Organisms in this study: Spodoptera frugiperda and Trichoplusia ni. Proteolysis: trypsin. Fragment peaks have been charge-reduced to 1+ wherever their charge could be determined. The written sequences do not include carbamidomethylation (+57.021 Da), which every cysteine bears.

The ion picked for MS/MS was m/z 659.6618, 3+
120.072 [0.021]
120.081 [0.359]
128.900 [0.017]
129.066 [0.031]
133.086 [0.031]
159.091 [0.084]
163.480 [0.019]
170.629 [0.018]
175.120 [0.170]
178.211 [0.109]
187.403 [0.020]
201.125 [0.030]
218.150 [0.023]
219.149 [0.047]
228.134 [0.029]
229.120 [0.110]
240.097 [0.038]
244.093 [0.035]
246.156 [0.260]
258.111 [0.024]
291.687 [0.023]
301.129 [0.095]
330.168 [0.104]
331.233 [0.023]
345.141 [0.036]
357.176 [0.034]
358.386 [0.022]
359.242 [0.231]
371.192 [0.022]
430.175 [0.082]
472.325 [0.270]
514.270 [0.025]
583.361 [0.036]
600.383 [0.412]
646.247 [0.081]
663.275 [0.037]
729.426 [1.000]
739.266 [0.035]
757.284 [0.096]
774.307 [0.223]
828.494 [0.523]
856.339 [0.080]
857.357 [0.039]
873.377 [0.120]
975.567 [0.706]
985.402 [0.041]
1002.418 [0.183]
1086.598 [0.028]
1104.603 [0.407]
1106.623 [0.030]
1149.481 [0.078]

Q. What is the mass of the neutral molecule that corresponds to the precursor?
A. 1975.964 Da, which is the difference m/z − 1.00728 multiplied by 3.

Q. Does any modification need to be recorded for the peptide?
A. The answer is no.

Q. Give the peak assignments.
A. 120.081 -> imm. F, 159.091 -> imm. W, 175.120 -> y1, 201.125 -> internal VE-28, 228.134 -> internal QV, 229.120 -> internal VE, 240.097 -> internal EQ-18, 244.093 -> internal NE, 246.156 -> y2, 258.111 -> internal EQ, 301.129 -> b2, 345.141 -> internal NET, 357.176 -> internal QVE, 359.242 -> y3, 371.192 -> internal EQL, 430.175 -> b3, 472.325 -> y4, 583.361 -> y5-17, 600.383 -> y5, 646.247 -> b5, 729.426 -> y6, 757.284 -> b6-17, 774.307 -> b6, 828.494 -> y7, 856.339 -> b7-17, 873.377 -> b7, 975.567 -> y8, 985.402 -> b8-17, 1002.418 -> b8, 1086.598 -> y9-18, 1104.603 -> y9, 1149.481 -> b9

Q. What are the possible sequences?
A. WNETDQVEFVEQLLAR
How sure: 0.99
Lower-ranked matches: none found